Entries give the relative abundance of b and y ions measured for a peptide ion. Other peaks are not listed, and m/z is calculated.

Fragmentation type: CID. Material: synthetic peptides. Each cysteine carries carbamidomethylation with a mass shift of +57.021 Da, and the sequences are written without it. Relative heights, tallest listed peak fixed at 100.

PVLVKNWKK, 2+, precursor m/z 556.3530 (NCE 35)
197.128 33 b2
275.208 4 y2
310.213 36 b3
352.216 3 y5++
401.750 4 y6++
409.281 21 b4
419.253 1 b7++
458.292 72 y7++
461.287 9 y3
483.300 50 b8++
507.827 34 y8++
537.376 29 b5
575.330 26 y4
651.419 8 b6
703.425 49 y5
802.493 50 y6
837.498 19 b7
915.577 100 y7
965.593 45 b8
1014.646 6 y8

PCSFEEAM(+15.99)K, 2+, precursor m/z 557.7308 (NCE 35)
258.091 36 b2
294.148 4 y2
345.123 9 b3
365.185 15 y3
385.673 2 y6++
429.189 2 y7++
492.191 6 b4
494.228 21 y4
509.204 16 y8++
621.234 11 b5
623.271 12 y5
750.276 13 b6
770.339 22 y6
821.313 6 b7
857.371 100 y7
968.349 8 b8
1017.402 24 y8

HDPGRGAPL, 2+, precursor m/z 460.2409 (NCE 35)
229.155 6 y2
253.093 66 b2
346.167 1 b7++
394.694 3 b8++
667.389 100 y7
691.327 5 b7
782.416 11 y8

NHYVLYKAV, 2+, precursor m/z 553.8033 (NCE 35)
189.123 11 y2
252.109 40 b2
317.218 14 y3
415.172 29 b3
459.745 10 b7++
480.282 14 y4
495.264 100 b8++
496.782 22 y8++
514.241 18 b4
593.366 15 y5
627.325 27 b5
692.434 27 y6
790.388 61 b6
855.497 45 y7
918.483 19 b7
989.520 2 b8

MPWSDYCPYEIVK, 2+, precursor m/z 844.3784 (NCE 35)
246.181 2 y2
359.265 7 y3
415.180 20 b3
454.731 2 y7++
488.308 4 y4
502.212 7 b4
593.776 2 y9++
617.239 19 b5
637.292 1 y10++
651.371 4 y5
730.332 29 y11++
748.424 50 y6
778.858 100 y12++
780.302 25 b6
908.455 53 y7
940.333 20 b7
1071.518 54 y8
1186.545 41 y9
1200.449 3 b9
1273.577 67 y10
1329.491 16 b10
1442.576 14 b11
1459.656 30 y11
1541.644 13 b12
1556.709 5 y12

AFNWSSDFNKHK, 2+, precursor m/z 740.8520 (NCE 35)
284.172 23 y2
333.156 23 b3
412.267 8 y3
519.235 19 b4
526.310 8 y4
574.778 19 y9++
606.267 12 b5
631.799 77 y10++
667.799 31 b11++
673.378 58 y5
693.299 8 b6
705.333 73 y11++
788.405 15 y6
808.326 19 b7
875.437 46 y7
955.394 8 b8
962.469 100 y8
1069.437 8 b9
1148.548 31 y9
1197.532 19 b10
1262.591 12 y10

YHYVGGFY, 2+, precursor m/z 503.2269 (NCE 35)
182.081 45 y1
301.130 4 b2
329.150 11 y2
386.171 3 y3
412.690 15 b7++
421.695 2 y7++
443.193 11 y4
464.193 5 b3
542.261 3 y5
563.261 16 b4
620.283 4 b5
677.304 12 b6
705.324 3 y6
824.373 100 b7

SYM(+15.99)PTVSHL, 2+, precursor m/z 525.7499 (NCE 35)
251.103 8 b2
356.193 6 y3
398.138 13 b3
400.702 70 y7++
455.261 3 y4
460.203 6 b8++
482.234 3 y8++
556.309 1 y5
596.238 1 b5
653.362 100 y6
695.307 3 b6
782.339 1 b7
800.397 31 y7

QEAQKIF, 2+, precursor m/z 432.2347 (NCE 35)
166.086 100 y1
258.108 13 b2
279.170 13 y2
303.684 13 y5++
329.146 7 b3
349.695 13 b6++
407.265 53 y3
535.324 13 y4
585.299 7 b5
606.361 20 y5
698.383 27 b6